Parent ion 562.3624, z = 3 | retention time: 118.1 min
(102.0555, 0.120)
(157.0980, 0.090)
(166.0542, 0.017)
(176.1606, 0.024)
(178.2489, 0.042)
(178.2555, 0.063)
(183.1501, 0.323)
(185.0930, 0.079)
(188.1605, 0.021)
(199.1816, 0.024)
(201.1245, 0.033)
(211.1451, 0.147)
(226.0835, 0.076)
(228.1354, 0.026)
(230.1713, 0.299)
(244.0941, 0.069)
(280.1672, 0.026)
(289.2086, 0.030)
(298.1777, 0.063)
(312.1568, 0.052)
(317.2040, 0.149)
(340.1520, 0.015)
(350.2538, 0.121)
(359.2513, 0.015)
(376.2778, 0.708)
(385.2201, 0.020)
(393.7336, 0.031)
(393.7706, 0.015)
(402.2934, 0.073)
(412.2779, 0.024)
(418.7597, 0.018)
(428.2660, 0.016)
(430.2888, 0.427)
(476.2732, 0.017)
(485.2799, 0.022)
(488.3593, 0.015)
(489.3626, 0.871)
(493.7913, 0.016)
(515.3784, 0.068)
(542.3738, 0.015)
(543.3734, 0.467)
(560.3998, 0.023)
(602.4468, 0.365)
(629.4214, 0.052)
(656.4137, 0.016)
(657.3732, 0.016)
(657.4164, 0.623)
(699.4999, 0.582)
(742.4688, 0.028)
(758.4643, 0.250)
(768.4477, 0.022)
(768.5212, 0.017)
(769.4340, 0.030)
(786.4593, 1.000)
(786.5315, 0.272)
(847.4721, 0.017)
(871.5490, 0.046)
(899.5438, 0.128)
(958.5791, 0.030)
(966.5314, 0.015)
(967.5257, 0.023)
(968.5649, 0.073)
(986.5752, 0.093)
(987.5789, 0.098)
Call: (tmt)-SLLNEISPLLK(tmt) [0.99]
Modified residues: a TMT 6/10/11-plex tag on the N-terminus and a TMT 6/10/11-plex tag on K11
Chemical formula: C72[13C]8H139N15[15N]2O21
Monoisotopic mass: 1684.0541 Da
Mass error: +6.7 ppm
Matched intensity: 93%
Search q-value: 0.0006
Taxon: Desulfitobacterium hafniense
Neutral mass: 1684.065 Da
Residues the ladder does not order: none
Interpreted peaks:
(102.0555, 0.120) [imm E]
(157.0980, 0.090) [SP-CO internal]
(166.0542, 0.017) [none]
(176.1606, 0.024) [none]
(178.2489, 0.042) [none]
(178.2555, 0.063) [none]
(183.1501, 0.323) [PL-CO internal]
(185.0930, 0.079) [SP internal]
(188.1605, 0.021) [none]
(199.1816, 0.024) [none]
(201.1245, 0.033) [IS internal]
(211.1451, 0.147) [PL internal]
(226.0835, 0.076) [NE-H2O internal]
(228.1354, 0.026) [LN internal]
(230.1713, 0.299) [tag ion]
(244.0941, 0.069) [NE internal]
(280.1672, 0.026) [ISP-H2O internal]
(289.2086, 0.030) [a1]
(298.1777, 0.063) [ISP internal]
(312.1568, 0.052) [none]
(317.2040, 0.149) [b1]
(340.1520, 0.015) [none]
(350.2538, 0.121) [y4^2+]
(359.2513, 0.015) [y1-NH3]
(376.2778, 0.708) [y1]
(385.2201, 0.020) [none]
(393.7336, 0.031) [none]
(393.7706, 0.015) [y5^2+]
(402.2934, 0.073) [a2]
(412.2779, 0.024) [b2-H2O]
(418.7597, 0.018) [none]
(428.2660, 0.016) [none]
(430.2888, 0.427) [b2]
(476.2732, 0.017) [none]
(485.2799, 0.022) [none]
(488.3593, 0.015) [none]
(489.3626, 0.871) [y2]
(493.7913, 0.016) [none]
(515.3784, 0.068) [a3]
(542.3738, 0.015) [none]
(543.3734, 0.467) [b3]
(560.3998, 0.023) [none]
(602.4468, 0.365) [y3]
(629.4214, 0.052) [a4]
(656.4137, 0.016) [none]
(657.3732, 0.016) [none]
(657.4164, 0.623) [b4]
(699.4999, 0.582) [y4]
(742.4688, 0.028) [none]
(758.4643, 0.250) [a5]
(768.4477, 0.022) [b5-H2O]
(768.5212, 0.017) [y5-H2O]
(769.4340, 0.030) [b5-NH3]
(786.4593, 1.000) [b5]
(786.5315, 0.272) [y5]
(847.4721, 0.017) [none]
(871.5490, 0.046) [a6]
(899.5438, 0.128) [b6]
(958.5791, 0.030) [a7]
(966.5314, 0.015) [none]
(967.5257, 0.023) [none]
(968.5649, 0.073) [b7-H2O]
(986.5752, 0.093) [b7]
(987.5789, 0.098) [b7 isotope]

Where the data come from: Biological source: Desulfitobacterium hafniense DCB-2. Desulfitobacterium hafniense strain DCB-2 was grown in six conditions (pyruvate fermentation and five respiratory combinations of electron donors: pyruvate, lactate, H2; and acceptors: fumarate, the organohalide 3-chloro-4-hydroxyphenylacetate) to identify proteins linked to each energy metabolism. Triplicate cultures (18 samples) were split over two TMT10plex sets with a pooled bridge channel, each set fractionated into 12 OFF-Gel fractions. The peptides result from digestion with trypsin. The peptide ions were fragmented by HCD; the mass spectrometer was Orbitrap Fusion Lumos.